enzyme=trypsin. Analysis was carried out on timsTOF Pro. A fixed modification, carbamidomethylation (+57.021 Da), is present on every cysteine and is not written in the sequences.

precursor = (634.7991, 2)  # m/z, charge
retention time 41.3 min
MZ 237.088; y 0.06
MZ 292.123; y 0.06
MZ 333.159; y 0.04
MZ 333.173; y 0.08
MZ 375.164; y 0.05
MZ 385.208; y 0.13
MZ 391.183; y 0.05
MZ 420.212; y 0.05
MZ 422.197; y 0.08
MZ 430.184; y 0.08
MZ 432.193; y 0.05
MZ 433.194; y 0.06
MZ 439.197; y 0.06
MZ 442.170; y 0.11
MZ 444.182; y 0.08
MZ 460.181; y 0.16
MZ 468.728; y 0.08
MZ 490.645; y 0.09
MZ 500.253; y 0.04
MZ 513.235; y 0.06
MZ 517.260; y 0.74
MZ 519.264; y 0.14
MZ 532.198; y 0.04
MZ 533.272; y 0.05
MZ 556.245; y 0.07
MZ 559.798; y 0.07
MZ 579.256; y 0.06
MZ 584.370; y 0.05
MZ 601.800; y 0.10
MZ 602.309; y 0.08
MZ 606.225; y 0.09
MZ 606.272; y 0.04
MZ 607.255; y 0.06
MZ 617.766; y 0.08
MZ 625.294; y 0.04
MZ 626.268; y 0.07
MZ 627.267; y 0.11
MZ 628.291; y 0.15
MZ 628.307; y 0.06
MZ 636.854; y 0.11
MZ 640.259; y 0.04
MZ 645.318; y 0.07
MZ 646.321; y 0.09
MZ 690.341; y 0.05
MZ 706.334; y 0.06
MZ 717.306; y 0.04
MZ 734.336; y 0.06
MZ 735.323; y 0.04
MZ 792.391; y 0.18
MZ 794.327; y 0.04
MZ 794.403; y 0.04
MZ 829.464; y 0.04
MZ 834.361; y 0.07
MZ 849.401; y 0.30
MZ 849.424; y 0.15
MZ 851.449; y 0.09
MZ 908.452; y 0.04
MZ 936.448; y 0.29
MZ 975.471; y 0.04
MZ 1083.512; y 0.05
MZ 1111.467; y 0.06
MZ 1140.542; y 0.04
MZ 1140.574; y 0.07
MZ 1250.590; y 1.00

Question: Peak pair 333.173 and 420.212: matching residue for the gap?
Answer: Observed difference: 87.039. Matching residue: serine (S). Residue mass: 87.032.

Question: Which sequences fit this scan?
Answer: QGFSGFQPSDAK
Assignment confidence: 0.99

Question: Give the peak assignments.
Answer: y5 = 517.260, b8 = 849.401, y9 = 936.448, y7 = 792.391, b5-NH3 = 460.181, y6-NH3 = 628.291, y8 = 849.424, y9^2 = 468.728, y3 = 333.173, y6 = 645.318, int. FSGF = 439.197, b7-H2O = 734.336, b6-NH3 = 607.255, y4 = 420.212, y10 = 1083.512, b3 = 333.159, b6-H2O = 606.272, y11 = 1140.542, b7-NH3 = 735.323

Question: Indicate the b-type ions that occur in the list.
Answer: b3 and b8.